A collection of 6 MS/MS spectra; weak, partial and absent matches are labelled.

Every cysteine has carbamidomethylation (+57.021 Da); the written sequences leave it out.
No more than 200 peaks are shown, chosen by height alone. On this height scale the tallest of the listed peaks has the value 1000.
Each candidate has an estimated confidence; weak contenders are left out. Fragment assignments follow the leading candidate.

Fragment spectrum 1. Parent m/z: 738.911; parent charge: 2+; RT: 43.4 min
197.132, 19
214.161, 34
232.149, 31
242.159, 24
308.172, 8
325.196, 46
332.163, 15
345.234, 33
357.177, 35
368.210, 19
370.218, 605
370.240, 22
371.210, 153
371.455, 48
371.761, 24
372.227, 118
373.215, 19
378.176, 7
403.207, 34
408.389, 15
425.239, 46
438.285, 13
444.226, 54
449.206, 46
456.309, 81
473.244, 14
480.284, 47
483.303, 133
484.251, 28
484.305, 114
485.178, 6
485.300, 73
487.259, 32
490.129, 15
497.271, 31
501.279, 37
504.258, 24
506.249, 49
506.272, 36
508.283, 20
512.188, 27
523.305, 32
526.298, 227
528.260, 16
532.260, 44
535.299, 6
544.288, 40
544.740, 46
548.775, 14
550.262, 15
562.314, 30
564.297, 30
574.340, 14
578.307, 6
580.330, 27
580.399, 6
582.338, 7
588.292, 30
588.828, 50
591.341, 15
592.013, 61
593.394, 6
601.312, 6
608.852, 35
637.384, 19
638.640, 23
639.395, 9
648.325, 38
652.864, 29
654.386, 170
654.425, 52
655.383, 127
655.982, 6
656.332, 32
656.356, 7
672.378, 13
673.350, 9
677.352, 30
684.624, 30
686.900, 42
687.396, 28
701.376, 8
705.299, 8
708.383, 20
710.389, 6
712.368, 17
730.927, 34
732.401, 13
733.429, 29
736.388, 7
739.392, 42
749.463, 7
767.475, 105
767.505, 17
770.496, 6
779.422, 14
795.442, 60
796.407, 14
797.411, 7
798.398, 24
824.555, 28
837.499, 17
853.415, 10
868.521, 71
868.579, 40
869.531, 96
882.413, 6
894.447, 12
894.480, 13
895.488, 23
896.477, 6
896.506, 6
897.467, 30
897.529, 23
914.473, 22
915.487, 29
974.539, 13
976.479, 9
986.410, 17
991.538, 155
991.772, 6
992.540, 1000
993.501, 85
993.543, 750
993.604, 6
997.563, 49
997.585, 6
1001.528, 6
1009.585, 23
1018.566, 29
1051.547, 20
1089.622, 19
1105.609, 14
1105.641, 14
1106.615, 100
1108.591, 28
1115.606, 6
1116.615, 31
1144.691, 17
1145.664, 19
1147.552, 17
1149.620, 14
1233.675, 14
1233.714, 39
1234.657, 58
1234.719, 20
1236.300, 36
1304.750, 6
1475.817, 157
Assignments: no ion series assigned
Leading candidate: none found

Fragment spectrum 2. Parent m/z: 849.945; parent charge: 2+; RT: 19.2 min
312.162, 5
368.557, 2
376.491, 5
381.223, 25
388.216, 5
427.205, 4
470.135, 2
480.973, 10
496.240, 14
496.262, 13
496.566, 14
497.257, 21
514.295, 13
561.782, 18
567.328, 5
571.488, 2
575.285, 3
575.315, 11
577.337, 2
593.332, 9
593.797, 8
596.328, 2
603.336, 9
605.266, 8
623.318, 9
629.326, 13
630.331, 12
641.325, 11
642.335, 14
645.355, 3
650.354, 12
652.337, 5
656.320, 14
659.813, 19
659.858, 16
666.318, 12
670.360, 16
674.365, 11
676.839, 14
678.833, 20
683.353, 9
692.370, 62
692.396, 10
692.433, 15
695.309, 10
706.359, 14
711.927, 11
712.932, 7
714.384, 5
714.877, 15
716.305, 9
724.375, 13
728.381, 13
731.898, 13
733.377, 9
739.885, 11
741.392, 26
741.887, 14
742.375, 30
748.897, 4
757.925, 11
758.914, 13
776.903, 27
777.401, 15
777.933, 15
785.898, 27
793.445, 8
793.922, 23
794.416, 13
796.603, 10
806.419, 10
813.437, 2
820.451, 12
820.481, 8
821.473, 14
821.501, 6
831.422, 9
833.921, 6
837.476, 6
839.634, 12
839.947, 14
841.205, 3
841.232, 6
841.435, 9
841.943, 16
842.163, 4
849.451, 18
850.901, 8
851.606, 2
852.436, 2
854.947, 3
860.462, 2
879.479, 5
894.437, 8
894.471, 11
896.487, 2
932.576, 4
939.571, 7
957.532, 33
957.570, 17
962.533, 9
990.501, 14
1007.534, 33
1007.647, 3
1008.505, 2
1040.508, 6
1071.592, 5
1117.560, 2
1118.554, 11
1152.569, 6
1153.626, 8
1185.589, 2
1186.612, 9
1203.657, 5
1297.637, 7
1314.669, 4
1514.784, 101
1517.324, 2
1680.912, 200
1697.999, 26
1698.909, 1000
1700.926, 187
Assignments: 1698.909 is precursor | 1514.784 is y13 | 692.370 is y6 | 957.532 is y8 | 1007.534 is b9 | 742.375 is b7 | 776.903 is b14²⁺ | 741.392 is b13²⁺ | 381.223 is y3 | 841.943 is precursor-NH3²⁺ iso1 | 659.858 is b12²⁺ | 777.401 is b14²⁺ iso1 | 496.240 is y4 | 990.501 is b9-NH3 | 741.887 is b13²⁺ iso1 | 724.375 is b7-H2O | 514.295 is b5 | 820.451 is y7 | 674.365 is y6-H2O | 841.435 is precursor-NH3²⁺ | 593.332 is b11-H2O²⁺ | 1297.637 is y11-NH3 | 1203.657 is b11 | 1071.592 is y9 | 714.384 is y12²⁺ | 1314.669 is y11 | 748.897 is y13-H2O²⁺
Leading candidate: IASIENNHKPVDYAK - fairly high, 90%

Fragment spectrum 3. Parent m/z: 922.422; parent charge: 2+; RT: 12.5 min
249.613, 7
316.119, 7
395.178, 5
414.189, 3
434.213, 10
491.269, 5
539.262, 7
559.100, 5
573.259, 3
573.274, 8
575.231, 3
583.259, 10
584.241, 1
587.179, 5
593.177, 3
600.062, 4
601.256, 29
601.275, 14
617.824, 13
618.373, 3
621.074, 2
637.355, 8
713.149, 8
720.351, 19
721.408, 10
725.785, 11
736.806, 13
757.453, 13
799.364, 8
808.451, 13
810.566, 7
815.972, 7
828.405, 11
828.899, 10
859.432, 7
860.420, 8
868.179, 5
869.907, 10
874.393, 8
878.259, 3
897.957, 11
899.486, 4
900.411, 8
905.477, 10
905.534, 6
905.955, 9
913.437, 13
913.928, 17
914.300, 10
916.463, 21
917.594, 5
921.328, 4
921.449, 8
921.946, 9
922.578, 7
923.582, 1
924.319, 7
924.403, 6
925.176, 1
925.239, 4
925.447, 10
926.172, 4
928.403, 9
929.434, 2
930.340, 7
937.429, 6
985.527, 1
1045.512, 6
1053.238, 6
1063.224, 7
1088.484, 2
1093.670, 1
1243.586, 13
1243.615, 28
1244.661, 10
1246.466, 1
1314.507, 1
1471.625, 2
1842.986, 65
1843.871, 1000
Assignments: 601.256 is b6 | 916.463 is y9 | 913.928 is precursor-NH3²⁺ | 913.437 is precursor-H2O²⁺ | 1243.586 is y12 | 869.907 is y17-H2O²⁺ | 583.259 is b6-H2O | 928.403 is b9 | 799.364 is b8 | 900.411 is a9 | 1045.512 is y10 | 573.259 is a6
Leading candidate: STSSTHPTEPVNDTASGR - low, 60%

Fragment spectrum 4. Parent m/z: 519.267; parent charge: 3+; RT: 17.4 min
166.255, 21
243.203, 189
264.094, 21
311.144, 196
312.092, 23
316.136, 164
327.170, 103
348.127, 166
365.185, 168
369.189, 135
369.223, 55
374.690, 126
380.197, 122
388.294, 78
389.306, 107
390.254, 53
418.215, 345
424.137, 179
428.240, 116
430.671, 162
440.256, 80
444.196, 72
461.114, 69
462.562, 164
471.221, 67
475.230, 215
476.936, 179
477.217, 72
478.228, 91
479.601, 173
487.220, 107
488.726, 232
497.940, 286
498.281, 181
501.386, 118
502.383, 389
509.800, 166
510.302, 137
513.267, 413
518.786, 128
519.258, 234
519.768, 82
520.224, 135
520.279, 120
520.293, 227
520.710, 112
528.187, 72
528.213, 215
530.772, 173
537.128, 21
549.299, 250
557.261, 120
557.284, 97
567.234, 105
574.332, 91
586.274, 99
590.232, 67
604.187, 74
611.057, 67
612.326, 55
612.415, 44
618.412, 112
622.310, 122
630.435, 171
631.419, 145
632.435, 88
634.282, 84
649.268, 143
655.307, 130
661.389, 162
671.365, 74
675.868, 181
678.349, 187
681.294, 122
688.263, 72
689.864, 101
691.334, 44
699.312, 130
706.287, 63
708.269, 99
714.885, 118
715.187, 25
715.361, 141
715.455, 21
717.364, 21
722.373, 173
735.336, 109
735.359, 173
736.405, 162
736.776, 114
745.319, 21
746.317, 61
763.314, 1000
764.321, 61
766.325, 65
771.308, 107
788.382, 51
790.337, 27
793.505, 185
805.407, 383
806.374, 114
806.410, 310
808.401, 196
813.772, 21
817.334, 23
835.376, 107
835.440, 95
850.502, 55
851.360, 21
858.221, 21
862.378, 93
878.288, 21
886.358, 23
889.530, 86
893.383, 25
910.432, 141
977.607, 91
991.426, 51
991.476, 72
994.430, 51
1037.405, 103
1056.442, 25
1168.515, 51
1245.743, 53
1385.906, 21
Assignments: 763.314 is b7 | 513.267 is precursor-H2O³⁺ | 528.213 is b9²⁺ | 316.136 is b5-H2O²⁺ | 649.268 is b5 | 699.312 is b7-CH4SO | 501.386 is y4 | 1037.405 is b9-H2O | 862.378 is b8-CH4SO | 889.530 is y8-H2O | 388.294 is y3 | 706.287 is b6 | 764.321 is b7 iso1 | 850.502 is y7 | 991.426 is b9-CH4SO | 1168.515 is b10 | 612.415 is y5-H2O
Leading candidate: SM[+15.9949]REEGGYEIIKK - fairly high, 90%

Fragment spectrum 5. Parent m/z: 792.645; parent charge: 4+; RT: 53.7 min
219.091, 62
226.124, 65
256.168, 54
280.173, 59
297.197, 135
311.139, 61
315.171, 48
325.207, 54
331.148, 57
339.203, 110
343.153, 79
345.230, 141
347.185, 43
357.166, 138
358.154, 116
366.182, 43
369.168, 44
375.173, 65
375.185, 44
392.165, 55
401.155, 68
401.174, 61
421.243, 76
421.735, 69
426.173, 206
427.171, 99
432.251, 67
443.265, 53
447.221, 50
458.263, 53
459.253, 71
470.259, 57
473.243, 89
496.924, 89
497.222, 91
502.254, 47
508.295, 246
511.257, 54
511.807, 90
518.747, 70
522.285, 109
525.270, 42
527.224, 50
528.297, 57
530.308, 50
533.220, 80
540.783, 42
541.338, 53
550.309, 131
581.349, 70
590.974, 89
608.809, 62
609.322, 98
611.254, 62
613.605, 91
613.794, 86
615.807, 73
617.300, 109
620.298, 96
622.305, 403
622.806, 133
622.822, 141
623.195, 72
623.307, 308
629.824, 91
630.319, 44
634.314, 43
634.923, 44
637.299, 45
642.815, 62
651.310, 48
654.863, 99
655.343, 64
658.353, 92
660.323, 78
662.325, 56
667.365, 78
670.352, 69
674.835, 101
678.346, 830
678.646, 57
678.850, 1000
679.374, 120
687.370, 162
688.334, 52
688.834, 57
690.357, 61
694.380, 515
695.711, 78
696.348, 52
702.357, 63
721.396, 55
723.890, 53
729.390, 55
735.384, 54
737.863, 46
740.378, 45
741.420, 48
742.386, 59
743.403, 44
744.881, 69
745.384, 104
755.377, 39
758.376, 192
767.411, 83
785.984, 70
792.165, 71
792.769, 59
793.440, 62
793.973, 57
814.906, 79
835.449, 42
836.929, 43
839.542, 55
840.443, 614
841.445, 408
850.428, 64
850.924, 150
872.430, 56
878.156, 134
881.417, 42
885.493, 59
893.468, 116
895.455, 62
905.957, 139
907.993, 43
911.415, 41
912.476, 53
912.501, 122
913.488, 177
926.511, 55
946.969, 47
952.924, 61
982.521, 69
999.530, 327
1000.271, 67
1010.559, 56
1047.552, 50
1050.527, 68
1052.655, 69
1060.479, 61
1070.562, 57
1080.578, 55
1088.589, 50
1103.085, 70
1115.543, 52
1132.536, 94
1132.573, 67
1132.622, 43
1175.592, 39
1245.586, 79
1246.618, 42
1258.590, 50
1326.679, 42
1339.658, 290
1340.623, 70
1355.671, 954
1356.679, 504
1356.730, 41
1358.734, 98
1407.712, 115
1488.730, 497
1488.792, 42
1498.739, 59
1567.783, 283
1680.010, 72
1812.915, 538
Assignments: 678.850 is y11²⁺ iso1 | 1355.671 is y11 | 678.346 is y11²⁺ | 840.443 is y14²⁺ | 1812.915 is b17 | 694.380 is y5 | 1356.679 is y11 iso1 | 1488.730 is b14 | 999.530 is y8 | 1339.658 is b13-H2O | 1567.783 is b15-H2O | 508.295 is y4 | 345.230 is y3 | 905.957 is y15²⁺ | 357.166 is int PQM | 550.309 is int PNIPQ | 339.203 is b4-H2O | 617.300 is b6 | 745.384 is b14²⁺ iso1 | 497.222 is int FWY | 629.824 is y10²⁺ | 613.794 is b12-H2O²⁺ | 670.352 is b13-H2O²⁺ | 744.881 is b14²⁺ | 375.173 is int AATM | 850.428 is b16²⁺ | 895.455 is y7-NH3 | 256.168 is b3 | 912.476 is y7 | 315.171 is int KGE | 946.969 is b18-NH3²⁺
Leading candidate: IAATMENAQKGEIMPNIPQMSAFWYAVR - fairly high, 90%

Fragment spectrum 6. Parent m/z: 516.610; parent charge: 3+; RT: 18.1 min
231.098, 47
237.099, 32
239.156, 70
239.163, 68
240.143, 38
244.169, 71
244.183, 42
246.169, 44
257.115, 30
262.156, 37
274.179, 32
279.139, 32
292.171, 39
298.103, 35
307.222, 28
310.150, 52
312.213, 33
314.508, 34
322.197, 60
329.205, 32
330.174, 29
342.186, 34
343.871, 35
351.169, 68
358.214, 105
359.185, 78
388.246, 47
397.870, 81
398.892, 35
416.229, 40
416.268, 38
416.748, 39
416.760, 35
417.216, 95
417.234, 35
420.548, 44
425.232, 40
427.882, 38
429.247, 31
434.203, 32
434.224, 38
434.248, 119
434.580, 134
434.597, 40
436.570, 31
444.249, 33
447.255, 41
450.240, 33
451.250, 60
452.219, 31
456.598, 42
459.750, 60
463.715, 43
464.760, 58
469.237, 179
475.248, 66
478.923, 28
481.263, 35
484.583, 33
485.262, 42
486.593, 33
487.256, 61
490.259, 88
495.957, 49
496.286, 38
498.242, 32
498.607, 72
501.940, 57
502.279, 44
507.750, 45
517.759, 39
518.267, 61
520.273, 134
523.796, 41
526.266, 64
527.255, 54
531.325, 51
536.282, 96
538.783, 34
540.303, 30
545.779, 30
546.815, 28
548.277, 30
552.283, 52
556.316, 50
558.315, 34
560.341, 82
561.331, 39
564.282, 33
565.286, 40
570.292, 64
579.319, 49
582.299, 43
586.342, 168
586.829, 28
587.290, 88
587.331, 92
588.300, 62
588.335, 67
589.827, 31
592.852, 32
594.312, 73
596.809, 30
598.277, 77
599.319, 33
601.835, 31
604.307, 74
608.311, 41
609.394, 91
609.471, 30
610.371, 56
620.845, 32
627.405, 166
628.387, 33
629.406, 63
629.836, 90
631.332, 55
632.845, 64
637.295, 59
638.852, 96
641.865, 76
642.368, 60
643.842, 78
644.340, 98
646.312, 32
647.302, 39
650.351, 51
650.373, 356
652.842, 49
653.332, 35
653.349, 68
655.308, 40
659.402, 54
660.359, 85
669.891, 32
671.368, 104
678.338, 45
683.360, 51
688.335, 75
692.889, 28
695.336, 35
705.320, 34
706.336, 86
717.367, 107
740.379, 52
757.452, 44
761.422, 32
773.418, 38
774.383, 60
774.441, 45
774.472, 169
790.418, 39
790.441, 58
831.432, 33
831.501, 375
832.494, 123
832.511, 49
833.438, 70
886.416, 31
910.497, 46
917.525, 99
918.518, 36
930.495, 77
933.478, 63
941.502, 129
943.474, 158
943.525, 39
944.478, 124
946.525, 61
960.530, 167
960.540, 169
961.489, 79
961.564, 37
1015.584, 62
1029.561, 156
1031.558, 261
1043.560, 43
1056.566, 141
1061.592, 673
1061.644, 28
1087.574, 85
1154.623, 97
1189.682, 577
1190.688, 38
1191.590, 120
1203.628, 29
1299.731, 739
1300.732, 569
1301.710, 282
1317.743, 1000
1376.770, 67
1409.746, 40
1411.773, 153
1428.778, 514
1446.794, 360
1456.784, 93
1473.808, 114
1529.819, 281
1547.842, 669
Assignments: 1317.743 is y11 | 1299.731 is y11-H2O | 1061.592 is y9 | 1547.842 is precursor | 1189.682 is y10 | 1300.732 is y11-H2O iso1 | 1428.778 is y12-H2O | 831.501 is y7 | 1446.794 is y12 | 650.373 is y11-H2O²⁺ | 774.472 is y6 | 586.342 is y10-H2O²⁺ | 960.530 is y8 | 627.405 is y5 | 1191.590 is b10 | 358.214 is int QKT | 644.340 is b11-H2O²⁺ iso1 | 587.290 is b10-H2O²⁺ | 643.842 is b11-H2O²⁺ | 244.169 is y2 | 653.349 is b11²⁺ iso1 | 475.248 is int GFNR | 570.292 is b5-H2O | 487.256 is b4 | 610.371 is y5-NH3 | 652.842 is b11²⁺ | 832.511 is y7 iso1 | 231.098 is b2 | 757.452 is y6-NH3 | 1190.688 is y10 iso1 | 452.219 is b8-H2O²⁺ | 586.829 is y10-NH3²⁺
Leading candidate: TEQKTEGFNRLPK - high, 99%

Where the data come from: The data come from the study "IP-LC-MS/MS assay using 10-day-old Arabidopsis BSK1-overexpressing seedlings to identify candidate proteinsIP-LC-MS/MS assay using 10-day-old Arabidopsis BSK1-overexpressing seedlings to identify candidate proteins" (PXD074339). Organism of origin: Arabidopsis thaliana. The sample: material: seedlings; time: 10 days; extract: anti-GFP immunoprecipitation. Digestion protease: trypsin. Peptides were fragmented with CID and the spectra were recorded on timsTOF Pro.